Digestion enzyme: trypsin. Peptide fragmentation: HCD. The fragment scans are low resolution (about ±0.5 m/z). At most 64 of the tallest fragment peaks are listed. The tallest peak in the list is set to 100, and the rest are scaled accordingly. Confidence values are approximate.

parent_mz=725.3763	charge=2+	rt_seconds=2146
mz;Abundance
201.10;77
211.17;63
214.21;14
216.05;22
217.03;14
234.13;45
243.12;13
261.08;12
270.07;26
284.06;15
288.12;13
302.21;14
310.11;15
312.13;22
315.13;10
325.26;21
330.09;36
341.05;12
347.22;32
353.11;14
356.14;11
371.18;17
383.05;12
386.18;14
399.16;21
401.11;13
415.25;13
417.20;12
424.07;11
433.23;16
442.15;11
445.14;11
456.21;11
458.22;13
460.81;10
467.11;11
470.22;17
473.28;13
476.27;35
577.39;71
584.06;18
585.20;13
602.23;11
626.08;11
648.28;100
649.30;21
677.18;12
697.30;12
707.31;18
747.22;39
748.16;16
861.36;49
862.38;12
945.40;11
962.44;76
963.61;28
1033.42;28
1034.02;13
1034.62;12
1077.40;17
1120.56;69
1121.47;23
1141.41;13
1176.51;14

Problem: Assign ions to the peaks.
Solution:
201.10,b2
216.05,y2-H2O
234.13,y2
302.21,a3
312.13,b3-H2O
330.09,b3
347.22,y3
399.16,b4-H2O
417.20,b4
458.22,y4-H2O
470.22,b5-H2O
476.27,y4
577.39,y5
648.28,y6
649.30,y6 iso1
747.22,y7
748.16,y7 iso1
861.36,y8
862.38,y8 iso1
945.40,y9-NH3
962.44,y9
963.61,y9 iso1
1033.42,y10
1120.56,y11
1121.47,y11 iso1

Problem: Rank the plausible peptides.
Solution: SIESATNVATELSK, probability 99%